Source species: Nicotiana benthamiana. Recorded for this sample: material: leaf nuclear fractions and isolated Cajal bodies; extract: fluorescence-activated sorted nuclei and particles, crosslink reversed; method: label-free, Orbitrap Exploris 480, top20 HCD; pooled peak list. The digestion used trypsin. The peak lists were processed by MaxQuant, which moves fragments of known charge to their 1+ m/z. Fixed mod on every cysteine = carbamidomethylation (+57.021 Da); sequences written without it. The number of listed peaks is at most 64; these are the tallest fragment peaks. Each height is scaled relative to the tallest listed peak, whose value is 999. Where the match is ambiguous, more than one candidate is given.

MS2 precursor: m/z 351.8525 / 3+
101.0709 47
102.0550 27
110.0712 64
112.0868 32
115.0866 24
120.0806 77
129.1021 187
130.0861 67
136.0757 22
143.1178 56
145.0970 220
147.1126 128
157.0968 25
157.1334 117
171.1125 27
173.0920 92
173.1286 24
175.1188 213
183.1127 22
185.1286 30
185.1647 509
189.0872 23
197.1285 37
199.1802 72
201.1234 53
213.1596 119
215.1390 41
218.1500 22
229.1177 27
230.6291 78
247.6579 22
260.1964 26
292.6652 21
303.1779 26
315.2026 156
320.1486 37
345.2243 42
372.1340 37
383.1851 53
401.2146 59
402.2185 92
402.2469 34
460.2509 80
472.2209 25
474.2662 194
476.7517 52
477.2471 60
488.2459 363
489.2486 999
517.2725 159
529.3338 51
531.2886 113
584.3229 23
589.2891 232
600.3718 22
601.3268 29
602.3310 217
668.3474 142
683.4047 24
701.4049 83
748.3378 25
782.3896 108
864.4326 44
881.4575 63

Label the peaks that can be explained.
- 175.1188: y1
- 345.2243: y3
- 474.2662: y4
- 531.2886: y5
- 668.3474: y6
- 782.3896: y7
- 881.4575: y8
- 476.7517: y9++
- 173.0920: b2
- 383.1851: y7-NH3++
- 864.4326: y8-NH3
- 748.3378: b8-H2O
- 145.0970: a2
- 102.0550: Imm-E
- 110.0712: Imm-H
- 112.0868: Imm-R-NH3

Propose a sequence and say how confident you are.
1) TAVNHGEGLR, probability 99%

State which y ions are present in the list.
y1, y3, y4, y5, y6, y7, y8 and y9.

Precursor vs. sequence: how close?
The computed m/z is 351.8527; the error is therefore -0.6 ppm.

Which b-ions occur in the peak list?
b2.

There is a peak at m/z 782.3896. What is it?
The ion y7 accounts for m/z 782.3896: the last 7 residues (NHGEGLR), charge 1+.